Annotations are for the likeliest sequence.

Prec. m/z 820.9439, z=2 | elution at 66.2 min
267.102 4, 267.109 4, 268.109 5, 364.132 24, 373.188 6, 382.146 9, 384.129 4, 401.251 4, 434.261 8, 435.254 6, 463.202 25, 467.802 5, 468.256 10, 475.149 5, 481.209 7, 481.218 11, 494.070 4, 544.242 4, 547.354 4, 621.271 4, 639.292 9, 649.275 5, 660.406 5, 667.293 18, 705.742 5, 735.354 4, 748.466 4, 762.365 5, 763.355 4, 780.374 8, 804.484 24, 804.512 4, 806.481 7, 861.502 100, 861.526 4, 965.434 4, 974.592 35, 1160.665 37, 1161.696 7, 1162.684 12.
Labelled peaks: {"364.132": "b3-H2O", "373.188": "internal SVW", "382.146": "b3", "434.261": "y4", "463.202": "b4-H2O", "481.209": "b4", "547.354": "y5", "649.275": "b5-H2O", "667.293": "b5", "762.365": "b6-H2O", "780.374": "b6", "804.484": "y8", "861.502": "y9", "974.592": "y10", "1160.665": "y11"}
Sequence: MYSVWIGGSILSSLK (high)
Mods: none | Chemical formula: C76H121N17O21S | Calculated mass: 1639.8644 Da | Mass error: +5.4 ppm | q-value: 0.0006 | Protein: Actin, cytoplasmic 2 (NEF87_003313, A0ABY6HUK8) | Residues: 339-353 | Taxon: Candidatus Lokiarchaeum | Observed mass: 1639.873 Da | Order not shown by the fragments: M1-S3, G8-I10, S12-K15

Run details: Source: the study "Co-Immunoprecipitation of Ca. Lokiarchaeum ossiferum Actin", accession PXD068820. The biological source of the sample is Candidatus Lokiarchaeum ossiferum. Sample conditions: material: formaldehyde-crosslinked cell lysate; treatment: anti-Lokiactin antibody pull-down; extract: immunoprecipitation, on-bead digest. The sample was digested using trypsin. Which instrument? timsTOF HT.